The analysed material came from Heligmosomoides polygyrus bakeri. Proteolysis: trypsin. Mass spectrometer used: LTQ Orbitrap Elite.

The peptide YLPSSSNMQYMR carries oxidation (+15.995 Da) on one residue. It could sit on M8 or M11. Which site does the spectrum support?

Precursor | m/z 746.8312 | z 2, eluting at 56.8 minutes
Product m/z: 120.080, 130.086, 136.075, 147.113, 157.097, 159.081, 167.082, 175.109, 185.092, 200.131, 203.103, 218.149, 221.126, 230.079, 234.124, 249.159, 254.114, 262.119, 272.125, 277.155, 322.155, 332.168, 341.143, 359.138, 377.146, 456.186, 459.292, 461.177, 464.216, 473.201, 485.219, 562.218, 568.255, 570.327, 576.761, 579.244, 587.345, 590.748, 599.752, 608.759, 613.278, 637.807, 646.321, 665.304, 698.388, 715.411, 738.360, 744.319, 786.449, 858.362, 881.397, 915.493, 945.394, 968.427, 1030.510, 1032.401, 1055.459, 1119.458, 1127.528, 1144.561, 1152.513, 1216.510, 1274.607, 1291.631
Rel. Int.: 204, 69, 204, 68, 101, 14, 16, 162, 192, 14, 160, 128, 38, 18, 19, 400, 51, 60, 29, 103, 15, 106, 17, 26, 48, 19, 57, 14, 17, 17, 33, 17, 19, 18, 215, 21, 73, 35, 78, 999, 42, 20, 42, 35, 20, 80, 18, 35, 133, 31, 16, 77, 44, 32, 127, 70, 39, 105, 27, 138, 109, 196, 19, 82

M11 is the modified position, so the peptide reads YLPSSSNMQYM(+15.99)R. The signal assigned to y2 at 322.155, y3 at 485.219 and y4 at 613.278 is compatible with M11 and not with M8.

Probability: 99%
Interpreted peaks: 608.759 y10^2; 249.159 a2; 576.761 y10-CH4SO^2; 136.075 immonium Y; 1216.510 y10; 185.092 int. PS; 1152.513 y10-CH4SO; 1119.458 y9; 277.155 b2; 157.097 int. PS-CO; 599.752 y10-H2O^2; 254.114 int. PSS-H2O; 945.394 y7; 613.278 y4; 1055.459 y9-CH4SO; 665.304 y11^2; 744.319 y5; 485.219 y3; 968.427 y8-CH4SO; 858.362 y6; 272.125 int. PSS; 473.201 y7^2; 167.082 int. PS-H2O; 881.397 y7-CH4SO; 322.155 y2